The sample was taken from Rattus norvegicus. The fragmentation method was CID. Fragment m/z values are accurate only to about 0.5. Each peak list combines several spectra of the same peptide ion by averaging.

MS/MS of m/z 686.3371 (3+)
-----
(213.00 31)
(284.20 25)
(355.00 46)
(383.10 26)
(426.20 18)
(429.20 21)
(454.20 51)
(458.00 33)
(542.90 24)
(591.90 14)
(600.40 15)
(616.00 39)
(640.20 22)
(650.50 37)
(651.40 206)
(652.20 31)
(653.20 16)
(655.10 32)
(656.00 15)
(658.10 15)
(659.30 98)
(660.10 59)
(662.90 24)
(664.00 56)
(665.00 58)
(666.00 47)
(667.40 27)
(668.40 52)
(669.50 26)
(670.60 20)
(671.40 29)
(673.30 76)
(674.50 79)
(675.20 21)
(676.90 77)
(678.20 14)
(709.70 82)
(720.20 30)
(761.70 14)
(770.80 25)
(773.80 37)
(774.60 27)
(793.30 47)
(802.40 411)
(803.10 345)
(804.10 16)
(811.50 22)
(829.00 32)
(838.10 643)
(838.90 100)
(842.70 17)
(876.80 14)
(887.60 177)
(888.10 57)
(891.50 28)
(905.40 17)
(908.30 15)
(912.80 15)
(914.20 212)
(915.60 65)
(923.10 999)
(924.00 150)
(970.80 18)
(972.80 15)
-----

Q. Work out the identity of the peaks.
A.
y10^2: 542.90
y13^2 +SMD: 709.70
y14^2 +E: 773.80
y15^2 +G: 802.40
y16^2 +A: 838.10
y17^2 +V: 887.60
y18^2 +A: 923.10
b3 +LVA: 284.20
b5 +VA: 454.20
y8 or y18-18^2: 914.20

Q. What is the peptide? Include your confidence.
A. LVAVAGESMDGLGHEETVSR, probability 0.99

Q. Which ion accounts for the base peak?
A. Assignment for m/z 923.10: y18^2, i.e. the last 18 residues (AVAGESMDGLGHEETVSR), charge 2+.

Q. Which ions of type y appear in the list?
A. y10, y13, y14, y15, y16, y17 and y18.